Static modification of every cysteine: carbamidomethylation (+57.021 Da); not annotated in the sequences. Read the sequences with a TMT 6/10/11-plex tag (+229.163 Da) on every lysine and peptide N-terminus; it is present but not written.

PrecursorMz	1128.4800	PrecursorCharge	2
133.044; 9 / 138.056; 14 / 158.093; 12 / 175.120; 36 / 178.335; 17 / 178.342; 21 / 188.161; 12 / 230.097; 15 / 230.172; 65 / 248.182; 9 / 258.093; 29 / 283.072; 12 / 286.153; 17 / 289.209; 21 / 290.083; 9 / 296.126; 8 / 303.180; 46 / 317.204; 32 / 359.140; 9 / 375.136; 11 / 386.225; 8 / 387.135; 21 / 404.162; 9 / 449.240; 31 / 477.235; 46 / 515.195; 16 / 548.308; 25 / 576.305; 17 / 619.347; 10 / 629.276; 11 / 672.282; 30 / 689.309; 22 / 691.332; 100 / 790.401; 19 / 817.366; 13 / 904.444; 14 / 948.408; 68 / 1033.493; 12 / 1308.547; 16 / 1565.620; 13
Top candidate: SCVDVNECDMGAPCEQR
ID confidence: highly likely
Runners-up: none found
Modifications: only the fixed ones; Formula: C84[13C]4H143N26[15N]O34S4; Calculated mass: 2254.9278 Da; Precursor error: +7.8 ppm; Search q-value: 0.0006; Order taken from the database: C8-D9, G11-A12, P13-E15
Annotated peaks: {"133.044": "Imm-C(cam)", "158.093": "y1-NH3", "175.120": "y1", "230.097": "internal-PC-CO", "230.172": "intact tag", "258.093": "internal-PC", "286.153": "y2-NH3", "289.209": "a1", "290.083": "internal-EC", "303.180": "y2", "317.204": "b1", "375.136": "internal-CVD", "387.135": "internal-PCE", "449.240": "a2", "477.235": "b2", "515.195": "internal-PCEQ", "548.308": "a3", "576.305": "b3", "672.282": "y5-NH3", "689.309": "y5", "691.332": "b4", "790.401": "b5", "817.366": "y7", "904.444": "b6", "948.408": "y8", "1033.493": "b7", "1308.547": "b9", "1565.620": "y13"}

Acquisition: Species listed for the study: Homo sapiens and Rattus norvegicus. Proteolytic enzyme: trypsin. MS2 spectra: HCD, acquired on Orbitrap Fusion Lumos.